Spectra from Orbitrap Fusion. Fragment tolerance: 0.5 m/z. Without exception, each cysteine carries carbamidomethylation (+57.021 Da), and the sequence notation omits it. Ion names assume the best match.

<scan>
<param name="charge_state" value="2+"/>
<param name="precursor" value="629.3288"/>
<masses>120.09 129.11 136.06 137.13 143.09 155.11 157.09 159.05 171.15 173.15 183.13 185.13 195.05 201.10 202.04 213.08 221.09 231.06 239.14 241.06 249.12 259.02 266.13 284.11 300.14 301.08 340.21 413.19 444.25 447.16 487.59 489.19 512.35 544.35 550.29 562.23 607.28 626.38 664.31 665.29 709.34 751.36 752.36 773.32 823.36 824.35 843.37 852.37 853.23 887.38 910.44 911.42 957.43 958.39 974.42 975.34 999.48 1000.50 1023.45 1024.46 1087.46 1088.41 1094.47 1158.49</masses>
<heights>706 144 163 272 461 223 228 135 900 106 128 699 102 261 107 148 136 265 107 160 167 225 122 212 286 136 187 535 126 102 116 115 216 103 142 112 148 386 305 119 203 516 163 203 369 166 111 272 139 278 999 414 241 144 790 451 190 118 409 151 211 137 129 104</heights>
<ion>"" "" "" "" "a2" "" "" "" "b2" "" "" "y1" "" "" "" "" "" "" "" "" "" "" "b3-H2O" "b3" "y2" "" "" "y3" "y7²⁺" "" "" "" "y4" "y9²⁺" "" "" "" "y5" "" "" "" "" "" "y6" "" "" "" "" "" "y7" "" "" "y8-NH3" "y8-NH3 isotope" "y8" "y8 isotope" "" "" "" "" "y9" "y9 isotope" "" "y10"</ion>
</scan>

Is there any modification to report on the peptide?
Yes. To be listed: oxidation on M6 and a heavy SILAC label on R11.

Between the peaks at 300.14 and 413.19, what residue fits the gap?
The gap equals 113.05 and corresponds to leucine or isoleucine (L/I), which has a residue mass of 113.08.

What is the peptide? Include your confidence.
1. VALSNM[+15.9949]NVIDR[+10.0083] (99%)

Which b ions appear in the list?
b2 and b3.